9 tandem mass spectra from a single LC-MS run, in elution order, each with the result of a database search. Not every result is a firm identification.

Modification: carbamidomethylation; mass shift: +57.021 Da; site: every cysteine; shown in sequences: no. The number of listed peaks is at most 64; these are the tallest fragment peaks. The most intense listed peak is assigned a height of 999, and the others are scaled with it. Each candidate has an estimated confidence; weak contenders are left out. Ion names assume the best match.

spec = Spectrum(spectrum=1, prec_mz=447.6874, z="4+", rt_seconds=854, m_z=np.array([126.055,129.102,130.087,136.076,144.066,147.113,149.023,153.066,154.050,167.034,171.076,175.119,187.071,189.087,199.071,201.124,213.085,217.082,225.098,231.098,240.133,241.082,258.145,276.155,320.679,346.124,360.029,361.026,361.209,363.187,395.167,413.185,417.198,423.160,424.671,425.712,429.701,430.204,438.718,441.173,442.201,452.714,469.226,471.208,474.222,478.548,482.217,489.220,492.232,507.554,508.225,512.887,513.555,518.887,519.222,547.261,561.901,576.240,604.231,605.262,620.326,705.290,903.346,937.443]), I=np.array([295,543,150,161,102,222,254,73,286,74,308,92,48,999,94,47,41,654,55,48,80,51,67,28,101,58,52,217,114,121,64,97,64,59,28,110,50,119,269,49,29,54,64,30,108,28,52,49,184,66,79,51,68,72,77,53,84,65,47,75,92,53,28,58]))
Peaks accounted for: -
Assignment: unknown

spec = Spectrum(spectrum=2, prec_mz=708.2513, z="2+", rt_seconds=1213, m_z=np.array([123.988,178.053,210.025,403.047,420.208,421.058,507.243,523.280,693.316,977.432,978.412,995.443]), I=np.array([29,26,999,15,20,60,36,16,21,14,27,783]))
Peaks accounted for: -
Assignment: none found

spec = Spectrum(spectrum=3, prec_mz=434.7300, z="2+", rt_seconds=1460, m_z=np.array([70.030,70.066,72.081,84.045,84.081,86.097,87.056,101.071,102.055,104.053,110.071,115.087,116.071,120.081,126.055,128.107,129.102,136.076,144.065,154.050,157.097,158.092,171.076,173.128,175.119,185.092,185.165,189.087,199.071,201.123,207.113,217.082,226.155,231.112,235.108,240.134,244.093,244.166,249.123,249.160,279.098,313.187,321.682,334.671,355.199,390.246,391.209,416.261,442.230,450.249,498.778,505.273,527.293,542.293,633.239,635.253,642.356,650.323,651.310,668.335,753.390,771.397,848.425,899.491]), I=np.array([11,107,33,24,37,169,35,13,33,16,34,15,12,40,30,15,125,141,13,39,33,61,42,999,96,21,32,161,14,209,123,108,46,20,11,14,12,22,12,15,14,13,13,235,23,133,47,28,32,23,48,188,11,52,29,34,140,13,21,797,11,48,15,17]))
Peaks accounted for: -
Assignment: unassigned

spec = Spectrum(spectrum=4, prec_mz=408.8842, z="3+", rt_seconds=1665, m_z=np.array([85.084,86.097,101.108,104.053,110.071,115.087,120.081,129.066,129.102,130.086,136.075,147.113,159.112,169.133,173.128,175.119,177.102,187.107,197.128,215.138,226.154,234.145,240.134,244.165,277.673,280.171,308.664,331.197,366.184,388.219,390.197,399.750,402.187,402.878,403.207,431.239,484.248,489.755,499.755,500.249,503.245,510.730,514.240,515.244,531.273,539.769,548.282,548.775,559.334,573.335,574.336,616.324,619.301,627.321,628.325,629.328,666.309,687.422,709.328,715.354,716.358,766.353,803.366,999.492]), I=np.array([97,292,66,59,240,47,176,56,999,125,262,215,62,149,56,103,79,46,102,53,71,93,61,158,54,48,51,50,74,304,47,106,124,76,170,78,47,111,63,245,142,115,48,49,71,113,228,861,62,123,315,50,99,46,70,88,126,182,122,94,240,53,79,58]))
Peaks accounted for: -
Assignment: none found

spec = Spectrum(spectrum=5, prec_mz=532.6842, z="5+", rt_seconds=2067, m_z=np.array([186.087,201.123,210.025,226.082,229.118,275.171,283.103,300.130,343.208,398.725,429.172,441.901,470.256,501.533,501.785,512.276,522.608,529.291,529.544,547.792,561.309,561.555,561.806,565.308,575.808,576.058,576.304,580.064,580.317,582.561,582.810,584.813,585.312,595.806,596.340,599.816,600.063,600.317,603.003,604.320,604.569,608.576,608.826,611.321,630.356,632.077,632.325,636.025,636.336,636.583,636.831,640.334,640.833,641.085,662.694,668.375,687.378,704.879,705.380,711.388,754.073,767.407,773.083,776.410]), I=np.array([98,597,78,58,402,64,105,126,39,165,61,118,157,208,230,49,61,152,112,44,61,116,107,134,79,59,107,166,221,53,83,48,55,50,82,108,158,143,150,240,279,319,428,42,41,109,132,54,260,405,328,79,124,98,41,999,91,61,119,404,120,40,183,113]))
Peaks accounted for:
- y3, 343.208
- y7 2+, 398.725
- y11 3+, 441.901
- y13 3+, 522.608
- y14 3+, 565.308
- y15 3+, 603.003
- y16 3+, 636.025
- y17 3+, 668.375
- y18 3+, 711.388
- y19 3+, 754.073
- b2, 229.118
- b10 2+, 547.792
- a2, 201.123
- int(NGQ), 300.130
- int(ENGQ), 429.172
Assignment: VENGQEPVIKLENRQEARPEPAR
Match confidence: more likely than not

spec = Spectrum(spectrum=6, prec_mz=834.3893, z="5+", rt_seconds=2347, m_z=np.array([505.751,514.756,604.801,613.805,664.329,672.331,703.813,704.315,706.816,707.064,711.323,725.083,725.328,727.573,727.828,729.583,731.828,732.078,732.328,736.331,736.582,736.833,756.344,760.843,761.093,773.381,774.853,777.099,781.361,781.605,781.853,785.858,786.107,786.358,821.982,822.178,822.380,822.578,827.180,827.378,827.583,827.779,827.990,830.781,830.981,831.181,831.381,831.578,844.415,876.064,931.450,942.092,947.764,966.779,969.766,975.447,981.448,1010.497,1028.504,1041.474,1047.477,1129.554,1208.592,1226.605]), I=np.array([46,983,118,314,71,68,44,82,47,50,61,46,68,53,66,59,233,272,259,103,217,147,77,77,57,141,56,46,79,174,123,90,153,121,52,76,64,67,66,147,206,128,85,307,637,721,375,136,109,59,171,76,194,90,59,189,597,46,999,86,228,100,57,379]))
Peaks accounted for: -
Assignment: not identified

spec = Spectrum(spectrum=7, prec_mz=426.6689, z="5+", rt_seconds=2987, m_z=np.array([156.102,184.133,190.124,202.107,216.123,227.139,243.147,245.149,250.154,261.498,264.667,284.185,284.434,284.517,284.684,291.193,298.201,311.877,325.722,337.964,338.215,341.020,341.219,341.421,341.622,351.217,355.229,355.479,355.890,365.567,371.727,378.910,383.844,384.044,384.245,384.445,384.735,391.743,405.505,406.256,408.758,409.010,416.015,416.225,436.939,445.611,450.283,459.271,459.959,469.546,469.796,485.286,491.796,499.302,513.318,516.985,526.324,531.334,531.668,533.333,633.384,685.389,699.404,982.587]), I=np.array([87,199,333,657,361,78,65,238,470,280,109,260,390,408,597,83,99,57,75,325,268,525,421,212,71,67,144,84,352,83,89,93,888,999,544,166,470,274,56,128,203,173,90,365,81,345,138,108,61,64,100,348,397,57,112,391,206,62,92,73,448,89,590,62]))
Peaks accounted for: -
Assignment: unknown

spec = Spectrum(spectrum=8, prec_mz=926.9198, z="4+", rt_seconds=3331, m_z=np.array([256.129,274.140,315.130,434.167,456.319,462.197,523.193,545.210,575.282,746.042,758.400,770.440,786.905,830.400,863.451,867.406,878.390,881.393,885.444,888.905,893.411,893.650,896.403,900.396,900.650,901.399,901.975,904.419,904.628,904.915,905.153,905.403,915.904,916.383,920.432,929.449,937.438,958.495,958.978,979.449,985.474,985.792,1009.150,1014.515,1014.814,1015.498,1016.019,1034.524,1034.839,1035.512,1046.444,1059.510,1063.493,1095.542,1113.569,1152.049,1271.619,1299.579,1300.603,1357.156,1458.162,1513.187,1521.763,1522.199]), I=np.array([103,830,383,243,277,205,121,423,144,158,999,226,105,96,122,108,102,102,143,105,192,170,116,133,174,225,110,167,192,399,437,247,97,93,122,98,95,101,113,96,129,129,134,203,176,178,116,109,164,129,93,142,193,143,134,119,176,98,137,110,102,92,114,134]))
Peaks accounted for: -
Assignment: no confident match

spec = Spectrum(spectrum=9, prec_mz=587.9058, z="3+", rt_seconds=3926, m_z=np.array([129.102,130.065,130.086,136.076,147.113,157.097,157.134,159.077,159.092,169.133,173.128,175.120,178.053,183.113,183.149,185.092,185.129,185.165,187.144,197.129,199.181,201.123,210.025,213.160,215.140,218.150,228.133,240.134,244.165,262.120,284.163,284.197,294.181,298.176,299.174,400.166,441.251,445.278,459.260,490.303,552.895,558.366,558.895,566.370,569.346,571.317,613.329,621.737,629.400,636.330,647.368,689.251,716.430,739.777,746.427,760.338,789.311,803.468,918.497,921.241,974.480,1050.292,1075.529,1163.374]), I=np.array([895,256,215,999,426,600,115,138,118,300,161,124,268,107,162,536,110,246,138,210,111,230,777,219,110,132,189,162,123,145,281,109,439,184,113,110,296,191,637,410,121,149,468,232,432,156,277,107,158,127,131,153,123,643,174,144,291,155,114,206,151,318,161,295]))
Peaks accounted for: -
Assignment: unidentified

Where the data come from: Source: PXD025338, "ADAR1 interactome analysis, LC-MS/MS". Sample from Homo sapiens. The study examines how the E3 ubiquitin ligase SMURF2 regulates the RNA editing enzyme ADAR1p110 and its protein-protein interactions. Tagged ADAR1p110 or MYC-tagged proteins were immunoprecipitated from transduced HEK-293T cells and the co-purified proteins were identified by LC-MS/MS. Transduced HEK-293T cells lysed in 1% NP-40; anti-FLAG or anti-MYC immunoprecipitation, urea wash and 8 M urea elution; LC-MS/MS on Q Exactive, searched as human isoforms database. Protease used: trypsin. Which instrument and fragmentation? Q Exactive and HCD.